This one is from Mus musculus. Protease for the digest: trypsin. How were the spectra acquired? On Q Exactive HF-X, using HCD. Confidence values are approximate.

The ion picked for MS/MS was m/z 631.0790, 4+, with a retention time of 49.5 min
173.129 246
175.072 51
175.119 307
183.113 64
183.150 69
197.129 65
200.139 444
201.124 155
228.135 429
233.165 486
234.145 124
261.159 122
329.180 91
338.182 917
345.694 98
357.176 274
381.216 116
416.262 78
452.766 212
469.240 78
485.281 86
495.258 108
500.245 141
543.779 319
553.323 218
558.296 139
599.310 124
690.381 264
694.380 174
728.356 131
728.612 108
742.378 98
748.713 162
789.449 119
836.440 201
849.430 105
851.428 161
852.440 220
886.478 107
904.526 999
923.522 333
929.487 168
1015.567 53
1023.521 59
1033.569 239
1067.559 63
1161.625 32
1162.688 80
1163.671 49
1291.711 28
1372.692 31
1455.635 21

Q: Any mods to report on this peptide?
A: No, none.

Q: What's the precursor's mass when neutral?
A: 2520.287 Da, from (m/z − 1.00728) × 4.

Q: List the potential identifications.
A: {"FLQSSTSVENHEFLLVHHLQR": 0.99}

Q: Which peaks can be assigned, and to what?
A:
y1+	175.119
a2+	233.165
b2+	261.159
internal-LQS	329.180
y5++	345.694
y3+	416.262
y4+	553.323
y5+	690.381
y6+	789.449
y13++	836.440
y15++	929.487
y9+	1162.688

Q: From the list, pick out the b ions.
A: b2.

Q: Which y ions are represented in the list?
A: y1, y3, y4, y5, y6, y9, y13 and y15.